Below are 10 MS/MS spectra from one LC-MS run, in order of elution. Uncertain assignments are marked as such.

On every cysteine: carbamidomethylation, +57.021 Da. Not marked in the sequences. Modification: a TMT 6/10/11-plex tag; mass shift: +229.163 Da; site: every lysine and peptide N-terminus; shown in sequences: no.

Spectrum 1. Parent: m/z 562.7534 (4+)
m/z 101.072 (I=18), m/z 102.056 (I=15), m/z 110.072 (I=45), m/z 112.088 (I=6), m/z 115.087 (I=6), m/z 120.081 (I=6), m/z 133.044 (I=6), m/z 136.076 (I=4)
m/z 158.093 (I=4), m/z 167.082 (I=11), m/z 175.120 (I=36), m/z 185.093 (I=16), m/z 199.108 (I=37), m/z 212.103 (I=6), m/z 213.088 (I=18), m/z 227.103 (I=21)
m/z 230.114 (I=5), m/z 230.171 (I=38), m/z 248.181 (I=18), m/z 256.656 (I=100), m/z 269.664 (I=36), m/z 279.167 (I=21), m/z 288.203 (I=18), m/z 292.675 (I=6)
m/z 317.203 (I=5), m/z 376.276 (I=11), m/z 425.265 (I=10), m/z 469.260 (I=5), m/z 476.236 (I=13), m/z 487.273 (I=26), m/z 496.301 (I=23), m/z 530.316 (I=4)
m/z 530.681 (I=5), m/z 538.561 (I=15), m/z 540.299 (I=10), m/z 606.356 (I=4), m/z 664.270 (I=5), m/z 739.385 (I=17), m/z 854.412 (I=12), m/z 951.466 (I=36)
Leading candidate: STS[Phospho]PCQTPEPDNEAHIR
ID confidence: 0.60
Also possible: ST[Phospho]SPCQTPEPDNEAHIR (prob. 0.20); STSPCQT[Phospho]PEPDNEAHIR (prob. 0.20)
The peaks do not settle the modification site.
Species: Mus musculus
Neutral mass: 2246.984 Da
Interpreted peaks, assuming the first: 175.120 = y1, 288.203 = y2, 425.265 = y3, 496.301 = y4, 739.385 = y6, 854.412 = y7, 951.466 = y8, 476.236 = y8++, 317.203 = b1, 158.093 = y1-NH3, 487.273 = b3-H3PO4, 664.270 = internal PDNEAH, 101.072 = Q immonium, 102.056 = E immonium, 110.072 = H immonium, 112.088 = R-NH3 immonium, 133.044 = C(cam) immonium, 230.171 = intact tag

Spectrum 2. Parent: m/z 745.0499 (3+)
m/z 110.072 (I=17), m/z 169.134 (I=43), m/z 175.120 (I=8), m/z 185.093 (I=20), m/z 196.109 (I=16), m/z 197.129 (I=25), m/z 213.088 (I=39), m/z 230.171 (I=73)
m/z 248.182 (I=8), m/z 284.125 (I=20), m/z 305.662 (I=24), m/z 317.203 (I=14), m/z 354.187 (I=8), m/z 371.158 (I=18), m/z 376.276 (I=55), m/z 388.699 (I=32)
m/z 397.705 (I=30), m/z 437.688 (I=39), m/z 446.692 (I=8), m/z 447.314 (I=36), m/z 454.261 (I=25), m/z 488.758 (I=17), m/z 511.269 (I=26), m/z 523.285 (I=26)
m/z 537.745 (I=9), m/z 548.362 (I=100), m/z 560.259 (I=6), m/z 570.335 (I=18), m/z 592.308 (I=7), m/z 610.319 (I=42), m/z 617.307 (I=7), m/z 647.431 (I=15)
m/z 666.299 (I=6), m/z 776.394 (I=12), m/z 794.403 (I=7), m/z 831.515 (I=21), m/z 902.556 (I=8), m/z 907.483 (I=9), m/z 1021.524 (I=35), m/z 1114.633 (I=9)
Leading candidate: SHS[Phospho]SPSLNPDASPVTAK
ID confidence: 0.55
Also possible: SHSS[Phospho]PSLNPDASPVTAK (prob. 0.45)
The peaks do not settle the modification site.
Species: Mus musculus
Neutral mass: 2232.128 Da
Interpreted peaks, assuming the first: 376.276 = y1, 447.314 = y2, 548.362 = y3, 647.431 = y4, 831.515 = y6, 902.556 = y7, 1114.633 = y9, 317.203 = b1, 454.261 = b2, 446.692 = b6++, 560.259 = b8++, 666.299 = b10++, 523.285 = b3-H3PO4, 610.319 = b4-H3PO4, 305.662 = b4-H3PO4++, 354.187 = b5-H3PO4++, 794.403 = b6-H3PO4, 397.705 = b6-H3PO4++, 437.688 = b6-H2O++, 907.483 = b7-H3PO4, 1021.524 = b8-H3PO4, 511.269 = b8-H3PO4++, 617.307 = b10-H3PO4++, 169.134 = internal PV-CO, 185.093 = internal SP, 197.129 = internal PV, 213.088 = internal PD, 284.125 = internal PDA, 371.158 = internal PDAS, 110.072 = H immonium, 230.171 = intact tag

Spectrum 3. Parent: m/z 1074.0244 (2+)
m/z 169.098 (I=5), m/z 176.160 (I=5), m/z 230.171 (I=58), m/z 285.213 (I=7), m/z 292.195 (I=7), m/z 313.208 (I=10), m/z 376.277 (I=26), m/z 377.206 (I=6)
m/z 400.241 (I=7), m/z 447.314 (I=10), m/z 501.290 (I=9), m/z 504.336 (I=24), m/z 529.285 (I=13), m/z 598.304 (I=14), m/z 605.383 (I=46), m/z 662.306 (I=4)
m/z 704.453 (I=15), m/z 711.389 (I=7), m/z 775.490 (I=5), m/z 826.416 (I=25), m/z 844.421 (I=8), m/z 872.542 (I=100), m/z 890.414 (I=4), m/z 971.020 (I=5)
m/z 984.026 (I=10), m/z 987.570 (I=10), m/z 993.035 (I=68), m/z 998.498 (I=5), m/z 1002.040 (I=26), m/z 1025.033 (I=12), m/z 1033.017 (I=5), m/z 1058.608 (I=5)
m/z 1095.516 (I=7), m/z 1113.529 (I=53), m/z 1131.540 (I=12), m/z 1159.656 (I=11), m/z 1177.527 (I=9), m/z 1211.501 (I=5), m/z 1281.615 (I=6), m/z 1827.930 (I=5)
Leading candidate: M[Oxidation]SES[Phospho]LDTADPAVTGAK
ID confidence: 0.55
Also possible: M[Oxidation]S[Phospho]ESLDTADPAVTGAK (prob. 0.45)
The peaks do not settle the modification site.
Species: Mus musculus
Neutral mass: 2146.034 Da
Interpreted peaks, assuming the first: 376.277 = y1, 447.314 = y2, 504.336 = y3, 605.383 = y4, 704.453 = y5, 775.490 = y6, 872.542 = y7, 987.570 = y8, 1058.608 = y9, 1159.656 = y10, 377.206 = b1, 400.241 = b2-CH4SO, 529.285 = b3-CH4SO, 662.306 = b4-H3PO4, 890.414 = b6-H3PO4, 1177.527 = b9-H3PO4, 1211.501 = b9-CH4SO, 1025.033 = parent-H3PO4++, 169.098 = internal PA, 230.171 = intact tag

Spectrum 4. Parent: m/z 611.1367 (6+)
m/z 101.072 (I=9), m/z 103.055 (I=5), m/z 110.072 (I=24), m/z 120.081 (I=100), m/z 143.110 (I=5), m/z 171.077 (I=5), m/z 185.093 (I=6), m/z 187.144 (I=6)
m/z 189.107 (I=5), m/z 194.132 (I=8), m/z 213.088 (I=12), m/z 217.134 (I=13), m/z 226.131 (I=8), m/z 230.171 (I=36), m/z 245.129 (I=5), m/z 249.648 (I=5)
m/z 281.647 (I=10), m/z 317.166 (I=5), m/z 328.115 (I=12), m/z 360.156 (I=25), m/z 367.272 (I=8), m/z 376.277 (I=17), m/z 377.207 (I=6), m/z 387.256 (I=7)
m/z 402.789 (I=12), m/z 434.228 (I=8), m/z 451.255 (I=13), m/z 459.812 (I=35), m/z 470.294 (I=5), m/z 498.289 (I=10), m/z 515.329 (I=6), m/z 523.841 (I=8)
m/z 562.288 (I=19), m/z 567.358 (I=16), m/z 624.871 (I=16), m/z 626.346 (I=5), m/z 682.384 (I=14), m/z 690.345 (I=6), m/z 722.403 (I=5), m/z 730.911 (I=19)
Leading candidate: M[Oxidation]GQAGS[Phospho]TISNSHAQPFDFPDDSQNAKK
ID confidence: 0.45
Also possible: M[Oxidation]GQAGST[Phospho]ISNSHAQPFDFPDDSQNAKK (prob. 0.20); M[Oxidation]GQAGSTISNS[Phospho]HAQPFDFPDDSQNAKK (prob. 0.20); M[Oxidation]GQAGSTIS[Phospho]NSHAQPFDFPDDSQNAKK (prob. 0.15)
The peaks do not settle the modification site.
Species: Mus musculus
Neutral mass: 3660.777 Da
Interpreted peaks, assuming the first: 376.277 = y1, 367.272 = y2++, 402.789 = y3++, 459.812 = y4++, 523.841 = y5++, 567.358 = y6++, 624.871 = y7++, 682.384 = y8++, 730.911 = y9++, 377.207 = b1, 434.228 = b2, 562.288 = b3, 690.345 = b5, 515.329 = y5-NH3++, 722.403 = y9-NH3++, 498.289 = b3-CH4SO, 626.346 = b5-CH4SO, 185.093 = internal PD-CO, 213.088 = internal PD, 217.134 = internal PF-CO, 245.129 = internal PF, 328.115 = internal PDD, 360.156 = internal PFD, 101.072 = Q immonium, 110.072 = H immonium, 120.081 = F immonium, 230.171 = intact tag

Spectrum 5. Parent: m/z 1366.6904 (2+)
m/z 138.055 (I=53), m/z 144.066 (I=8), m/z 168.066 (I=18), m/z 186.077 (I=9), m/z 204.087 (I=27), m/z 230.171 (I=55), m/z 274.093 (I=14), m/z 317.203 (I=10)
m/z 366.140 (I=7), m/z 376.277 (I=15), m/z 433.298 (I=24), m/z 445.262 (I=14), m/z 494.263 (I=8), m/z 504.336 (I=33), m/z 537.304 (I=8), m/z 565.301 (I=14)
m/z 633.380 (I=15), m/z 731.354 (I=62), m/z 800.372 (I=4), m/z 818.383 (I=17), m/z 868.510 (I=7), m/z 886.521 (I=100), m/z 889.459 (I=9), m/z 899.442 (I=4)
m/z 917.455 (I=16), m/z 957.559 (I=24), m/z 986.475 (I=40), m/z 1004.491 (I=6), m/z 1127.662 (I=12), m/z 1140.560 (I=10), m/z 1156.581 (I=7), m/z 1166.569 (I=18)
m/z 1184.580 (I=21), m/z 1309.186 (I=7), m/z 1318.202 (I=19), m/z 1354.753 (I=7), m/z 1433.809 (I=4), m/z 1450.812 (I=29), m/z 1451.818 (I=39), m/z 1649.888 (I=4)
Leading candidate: SQGGGDSVSPT[Phospho]PPEGLAPGVEAGK
ID confidence: 0.90
Also possible: SQGGGDSVS[Phospho]PTPPEGLAPGVEAGK (prob. 0.05)
The peaks do not settle the modification site.
Species: Mus musculus
Neutral mass: 2731.366 Da
Stretches of unproven order: G3-D6, P10-T11, P12-E14, G15-L16, P18-V20
Interpreted peaks, assuming the first: 376.277 = y1, 433.298 = y2, 504.336 = y3, 633.380 = y4, 886.521 = y7, 957.559 = y8, 1127.662 = y10, 1450.812 = y13, 317.203 = b1, 445.262 = b2, 731.354 = b6, 818.383 = b7, 917.455 = b8, 1004.491 = b9, 868.510 = y7-H2O, 800.372 = b7-H2O, 899.442 = b8-H2O, 986.475 = b9-H2O, 1184.580 = b11-H3PO4, 889.459 = a8, 494.263 = internal PPEGL, 565.301 = internal PPEGLA, 230.171 = intact tag, 1451.818 = y13 isotope

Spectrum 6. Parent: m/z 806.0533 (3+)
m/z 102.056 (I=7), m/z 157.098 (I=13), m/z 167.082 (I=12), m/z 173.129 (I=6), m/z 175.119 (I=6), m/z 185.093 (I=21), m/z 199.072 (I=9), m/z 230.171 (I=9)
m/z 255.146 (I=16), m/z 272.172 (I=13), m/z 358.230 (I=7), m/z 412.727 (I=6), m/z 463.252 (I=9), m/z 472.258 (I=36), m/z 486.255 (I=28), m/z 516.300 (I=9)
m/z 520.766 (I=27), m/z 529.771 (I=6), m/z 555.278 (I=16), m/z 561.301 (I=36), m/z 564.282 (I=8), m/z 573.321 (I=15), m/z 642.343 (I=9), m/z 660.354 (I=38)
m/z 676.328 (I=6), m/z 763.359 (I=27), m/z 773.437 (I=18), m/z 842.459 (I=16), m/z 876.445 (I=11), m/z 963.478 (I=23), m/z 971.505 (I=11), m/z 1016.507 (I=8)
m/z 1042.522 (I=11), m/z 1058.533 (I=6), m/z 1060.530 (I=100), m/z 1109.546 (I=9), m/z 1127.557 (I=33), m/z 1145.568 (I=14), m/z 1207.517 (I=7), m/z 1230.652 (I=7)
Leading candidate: QGTGSLS[Phospho]ESSIPSISDTSTPR
ID confidence: 0.95
Species: Mus musculus
Neutral mass: 2415.138 Da
Stretches of unproven order: G2-T3, S7-I11, T17-T19
Interpreted peaks: 175.119 = y1, 272.172 = y2, 561.301 = y5, 676.328 = y6, 763.359 = y7, 876.445 = y8, 963.478 = y9, 1060.530 = y10, 358.230 = b1, 516.300 = b3, 573.321 = b4, 660.354 = b5, 773.437 = b6, 255.146 = y2-NH3, 1042.522 = y10-H2O, 642.343 = b5-H2O, 842.459 = b7-H3PO4, 971.505 = b8-H3PO4, 1058.533 = b9-H3PO4, 1145.568 = b10-H3PO4, 157.098 = internal PS-CO, 167.082 = internal PS-H2O, 185.093 = internal PS, 102.056 = E immonium, 230.171 = intact tag

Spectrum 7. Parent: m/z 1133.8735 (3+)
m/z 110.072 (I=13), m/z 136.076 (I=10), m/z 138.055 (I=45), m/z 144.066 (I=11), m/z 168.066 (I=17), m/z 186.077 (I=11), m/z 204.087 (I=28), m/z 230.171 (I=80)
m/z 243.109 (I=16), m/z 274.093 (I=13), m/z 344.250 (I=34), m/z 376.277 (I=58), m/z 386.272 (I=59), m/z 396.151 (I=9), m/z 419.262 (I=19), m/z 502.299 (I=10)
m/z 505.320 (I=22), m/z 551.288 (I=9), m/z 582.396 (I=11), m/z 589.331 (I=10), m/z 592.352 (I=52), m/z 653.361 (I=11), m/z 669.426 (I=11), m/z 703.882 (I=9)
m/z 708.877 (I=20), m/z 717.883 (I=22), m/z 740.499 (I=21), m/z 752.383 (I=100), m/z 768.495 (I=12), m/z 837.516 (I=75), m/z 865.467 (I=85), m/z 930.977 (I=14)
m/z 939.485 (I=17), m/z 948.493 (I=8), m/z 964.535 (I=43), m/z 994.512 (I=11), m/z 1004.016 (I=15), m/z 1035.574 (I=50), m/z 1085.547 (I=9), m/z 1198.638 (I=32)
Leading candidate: RPVSVS[Phospho]PS[Phospho]SSQEISENQYAVICSEK
ID confidence: 0.65
Also possible: RPVSVS[Phospho]PSSSQEIS[Phospho]ENQYAVICSEK (prob. 0.15); RPVSVS[Phospho]PSSS[Phospho]QEISENQYAVICSEK (prob. 0.10); RPVSVS[Phospho]PSS[Phospho]SQEISENQYAVICSEK (prob. 0.05)
The peaks do not settle the modification site.
Species: Mus musculus
Neutral mass: 3398.599 Da
Interpreted peaks, assuming the first: 376.277 = y1, 505.320 = y2, 592.352 = y3, 752.383 = y4, 865.467 = y5, 964.535 = y6, 1035.574 = y7, 1198.638 = y8, 386.272 = b1, 582.396 = b3, 669.426 = b4, 768.495 = b5, 837.516 = b6-H3PO4, 419.262 = b6-H3PO4++, 551.288 = b8-H3PO4++, 740.499 = a5, 243.109 = internal NQ, 136.076 = Y immonium, 230.171 = intact tag

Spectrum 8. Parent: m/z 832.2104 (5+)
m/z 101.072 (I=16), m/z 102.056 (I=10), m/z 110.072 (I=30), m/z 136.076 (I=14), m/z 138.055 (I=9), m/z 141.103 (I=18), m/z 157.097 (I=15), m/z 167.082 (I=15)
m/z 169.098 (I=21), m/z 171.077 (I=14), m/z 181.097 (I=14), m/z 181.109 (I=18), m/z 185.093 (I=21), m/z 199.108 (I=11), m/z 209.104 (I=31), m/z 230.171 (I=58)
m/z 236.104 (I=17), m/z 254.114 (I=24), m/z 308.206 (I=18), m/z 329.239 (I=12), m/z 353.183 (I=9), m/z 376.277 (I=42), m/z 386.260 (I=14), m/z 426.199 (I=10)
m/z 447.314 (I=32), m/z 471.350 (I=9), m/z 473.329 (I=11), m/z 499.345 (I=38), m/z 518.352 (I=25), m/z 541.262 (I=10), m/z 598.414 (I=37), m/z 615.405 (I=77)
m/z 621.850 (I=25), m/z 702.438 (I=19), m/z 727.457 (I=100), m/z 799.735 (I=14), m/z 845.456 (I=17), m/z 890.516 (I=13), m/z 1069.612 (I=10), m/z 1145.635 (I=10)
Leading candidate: VGIVEPSSATSGDSDDAAPSSSSILSST[Phospho]PPSASTSPAAK
ID confidence: 0.20
Also possible: VGIVEPSSATS[Phospho]GDSDDAAPSSSSILSSTPPSASTSPAAK (prob. 0.10); VGIVEPSSATSGDS[Phospho]DDAAPSSSSILSSTPPSASTSPAAK (prob. 0.10); VGIVEPSSATSGDSDDAAPS[Phospho]SSSILSSTPPSASTSPAAK (prob. 0.05); something else (prob. 0.55)
The peaks do not settle the modification site.
Neutral mass: 4156.016 Da
Interpreted peaks, assuming the first: 376.277 = y1, 447.314 = y2, 518.352 = y3, 615.405 = y4, 308.206 = y4++, 702.438 = y5, 890.516 = y7, 1145.635 = y10, 621.850 = y11++, 329.239 = b1, 386.260 = b2, 499.345 = b3, 598.414 = b4, 727.457 = b5, 1069.612 = b9, 471.350 = a3, 141.103 = internal AP-CO, 157.097 = internal PS-CO, 167.082 = internal PS-H2O, 169.098 = internal AP, 185.093 = internal PS, 353.183 = internal PPSA, 541.262 = internal PPSAST, 102.056 = E immonium, 230.171 = intact tag

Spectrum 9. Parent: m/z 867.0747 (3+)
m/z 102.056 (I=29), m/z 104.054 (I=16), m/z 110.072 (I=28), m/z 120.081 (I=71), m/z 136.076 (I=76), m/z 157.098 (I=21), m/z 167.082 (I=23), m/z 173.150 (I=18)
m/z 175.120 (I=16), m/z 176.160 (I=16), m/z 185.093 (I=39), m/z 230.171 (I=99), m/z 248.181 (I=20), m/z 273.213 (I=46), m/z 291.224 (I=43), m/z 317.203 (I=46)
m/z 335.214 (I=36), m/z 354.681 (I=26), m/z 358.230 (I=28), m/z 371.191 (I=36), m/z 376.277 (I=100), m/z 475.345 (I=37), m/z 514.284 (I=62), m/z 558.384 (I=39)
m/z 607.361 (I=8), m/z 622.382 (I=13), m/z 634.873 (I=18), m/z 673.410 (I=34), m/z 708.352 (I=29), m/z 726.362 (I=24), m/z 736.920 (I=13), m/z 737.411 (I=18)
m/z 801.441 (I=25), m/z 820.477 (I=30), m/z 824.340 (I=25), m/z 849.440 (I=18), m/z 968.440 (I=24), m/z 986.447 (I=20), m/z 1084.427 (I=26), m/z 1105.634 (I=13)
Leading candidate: GASS[Phospho]PDMEPSYGGGLFDM[Oxidation]VK
ID confidence: 0.75
Also possible: GAS[Phospho]SPDMEPSYGGGLFDM[Oxidation]VK (prob. 0.15)
The peaks do not settle the modification site.
Species: Mus musculus
Neutral mass: 2598.202 Da
Interpreted peaks, assuming the first: 376.277 = y1, 475.345 = y2, 622.382 = y3, 737.411 = y4, 358.230 = b2, 824.340 = b6, 1084.427 = b8, 558.384 = y3-CH4SO, 673.410 = y4-CH4SO, 820.477 = y5-CH4SO, 514.284 = b4-H3PO4, 726.362 = b6-H3PO4, 986.447 = b8-H3PO4, 102.056 = E immonium, 104.054 = M immonium, 120.081 = F immonium, 136.076 = Y immonium, 230.171 = intact tag

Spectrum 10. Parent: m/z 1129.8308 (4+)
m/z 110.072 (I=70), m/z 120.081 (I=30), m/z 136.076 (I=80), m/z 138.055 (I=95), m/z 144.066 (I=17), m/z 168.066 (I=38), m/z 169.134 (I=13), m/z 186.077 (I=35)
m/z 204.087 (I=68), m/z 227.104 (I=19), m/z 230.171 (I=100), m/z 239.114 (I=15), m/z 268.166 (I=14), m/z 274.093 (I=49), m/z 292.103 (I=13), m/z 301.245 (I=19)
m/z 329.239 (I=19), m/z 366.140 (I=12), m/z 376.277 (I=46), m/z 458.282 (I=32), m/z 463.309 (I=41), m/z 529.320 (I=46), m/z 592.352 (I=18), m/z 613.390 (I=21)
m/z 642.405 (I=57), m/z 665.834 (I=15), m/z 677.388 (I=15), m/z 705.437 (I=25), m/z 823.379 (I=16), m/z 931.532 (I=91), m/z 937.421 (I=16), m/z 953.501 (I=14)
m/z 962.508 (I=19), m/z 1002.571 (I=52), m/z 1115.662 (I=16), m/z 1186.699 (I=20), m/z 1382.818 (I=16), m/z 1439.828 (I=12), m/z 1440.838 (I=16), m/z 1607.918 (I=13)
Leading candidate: VEAIPNS[Phospho]KSEEETS[Phospho]PLVTHQNPAGPVAIAPELESK
ID confidence: 0.20
Also possible: VEAIPNSKS[Phospho]EEETS[Phospho]PLVTHQNPAGPVAIAPELESK (prob. 0.20); VEAIPNSKSEEET[Phospho]S[Phospho]PLVTHQNPAGPVAIAPELESK (prob. 0.10); VEAIPNSKSEEETS[Phospho]PLVT[Phospho]HQNPAGPVAIAPELESK (prob. 0.10); something else (prob. 0.40)
The peaks do not settle the modification site.
Neutral mass: 4515.294 Da
Interpreted peaks, assuming the first: 376.277 = y1, 463.309 = y2, 592.352 = y3, 705.437 = y4, 931.532 = y6, 1002.571 = y7, 1115.662 = y8, 1186.699 = y9, 1382.818 = y11, 1439.828 = y12, 1607.918 = y14, 329.239 = b1, 458.282 = b2, 529.320 = b3, 642.405 = b4, 301.245 = a1, 227.104 = internal PE, 239.114 = internal TH, 268.166 = internal PVA, 110.072 = H immonium, 230.171 = intact tag, 1440.838 = y12 isotope

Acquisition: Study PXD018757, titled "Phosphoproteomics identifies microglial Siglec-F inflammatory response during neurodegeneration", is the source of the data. The sample derives from Mus musculus. The sample: method: TMT labelled, phosphopeptide enrichment, LC-MS/MS. Digestion: trypsin. Fragmentation by HCD.